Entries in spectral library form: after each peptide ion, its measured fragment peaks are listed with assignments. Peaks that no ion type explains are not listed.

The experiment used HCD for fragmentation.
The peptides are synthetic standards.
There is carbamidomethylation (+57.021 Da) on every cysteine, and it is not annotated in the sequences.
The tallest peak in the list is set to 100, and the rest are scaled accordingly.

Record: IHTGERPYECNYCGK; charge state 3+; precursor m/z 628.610
110.0715  19 imm. H
129.1023  8 y1-H2O
130.0863  3 y1-NH3
133.0429  3 imm. C(cam)
136.0758  5 imm. Y
147.1128  4 y1
186.1231  3 y2-H2O
204.1344  14 y2
205.1403  2 y2 isotope
223.1553  12 a2
239.1143  5 internal-HT
251.1500  50 b2
346.1534  3 y3-H2O
352.1986  4 b3
364.1646  13 y3
444.2183  3 internal-TGER
465.6712  1 y7(2+)
527.2295  4 y4
590.9155  40 y14(3+)
613.7608  2 b10-NH3(2+)
614.2645  2 b10-NH3(2+) isotope
622.6075  23 precursor-H2O(3+)
641.2722  1 y5
670.2929  3 b11-H2O(2+)
673.7807  2 y10(2+)
674.2862  2 y10(2+) isotope
679.3083  1 b11(2+)
751.8307  2 b12-H2O(2+)
766.8170  26 y12(2+)
801.3072  4 y6
808.3351  9 y13-H2O(2+)
817.3411  100 y13(2+)
876.8719  3 y14-H2O(2+)
885.8667  8 y14(2+)
1190.4618  4 y9
Chance of being right: 99%

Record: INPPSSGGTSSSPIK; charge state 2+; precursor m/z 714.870
129.1024  7 y1-H2O
130.0864  7 y1-NH3
147.1129  13 y1
157.0972  5 internal-PS-CO
167.0809  1 internal-PS-H2O
167.1174  2 internal-PP-CO
183.1489  4 internal-PI-CO
185.0924  5 internal-PS
195.1131  3 internal-PP
200.1390  3 a2
211.1075  5 b2-NH3
211.1430  3 internal-PI
228.1344  17 b2
254.1137  3 internal-PSS-H2O
260.1960  2 y2
272.1232  2 internal-PSS
282.1438  4 internal-PPS
357.2495  18 y3
369.1758  3 internal-PPSS
444.2818  4 y4
451.7311  1 y10-H2O(2+)
531.3157  3 y5
543.7748  3 y12-H2O(2+)
552.7802  28 y12(2+)
592.3022  8 y13-H2O(2+)
601.3067  100 y13(2+)
618.3492  4 y6
649.8187  1 y14-NH3(2+)
719.3970  2 y7
776.4160  5 y8
833.4360  9 y9
902.4516  2 y10-H2O
920.4681  16 y10
989.4855  2 y11-H2O
1007.4999  23 y11
1086.5496  3 y12-H2O
1104.5526  34 y12
1201.6027  13 y13
Chance of being right: 99%